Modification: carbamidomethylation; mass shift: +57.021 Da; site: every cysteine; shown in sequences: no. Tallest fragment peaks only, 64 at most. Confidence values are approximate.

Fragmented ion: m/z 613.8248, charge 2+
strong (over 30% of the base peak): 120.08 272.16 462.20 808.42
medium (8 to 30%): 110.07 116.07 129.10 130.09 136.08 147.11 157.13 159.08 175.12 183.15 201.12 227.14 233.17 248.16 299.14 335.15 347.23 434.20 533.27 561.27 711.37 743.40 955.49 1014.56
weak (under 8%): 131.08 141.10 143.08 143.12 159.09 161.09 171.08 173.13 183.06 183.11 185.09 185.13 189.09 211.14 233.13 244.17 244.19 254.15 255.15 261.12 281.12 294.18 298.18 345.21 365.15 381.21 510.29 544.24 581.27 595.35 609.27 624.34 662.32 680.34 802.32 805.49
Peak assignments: 808.42 y7, 120.08 imm F, 272.16 b3, 462.20 internal PSNY, 955.49 y8, 159.08 b2, 129.10 y1-18, 147.11 y1, 136.08 imm Y, 201.12 internal VT, 299.14 internal PSN, 711.37 y6, 561.27 internal PSNYV, 248.16 y2, 130.09 y1-17, 347.23 y3, 131.08 a2, 365.15 internal SNY, 510.29 y4, 624.34 y5, 662.32 internal PSNYVT, 254.15 b3-18, 185.09 internal PS, 281.12 internal PSN-18, 173.13 internal VT-28, 244.17 a3, 183.11 internal VT-18
Peptide: TGIFPSNYVTK, probability 0.50 / TGLFPSNYVTK, probability 0.50
Mass alone cannot separate the I and L versions.
Neutral mass: 1225.635 Da

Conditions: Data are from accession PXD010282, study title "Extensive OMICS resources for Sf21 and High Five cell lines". Organisms in this study: Spodoptera frugiperda and Trichoplusia ni. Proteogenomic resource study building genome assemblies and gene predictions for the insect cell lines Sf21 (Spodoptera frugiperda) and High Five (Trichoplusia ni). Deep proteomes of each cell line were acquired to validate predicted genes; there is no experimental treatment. Sample details: strain: Sf21; material: cells; extract: tryptic peptides, high pH reversed-phase prefractionated; method: MaxQuant Andromeda peak list, HCD FTMS. The protease here was trypsin. Fragment m/z values are singly charged equivalents where a charge could be assigned, and as recorded otherwise.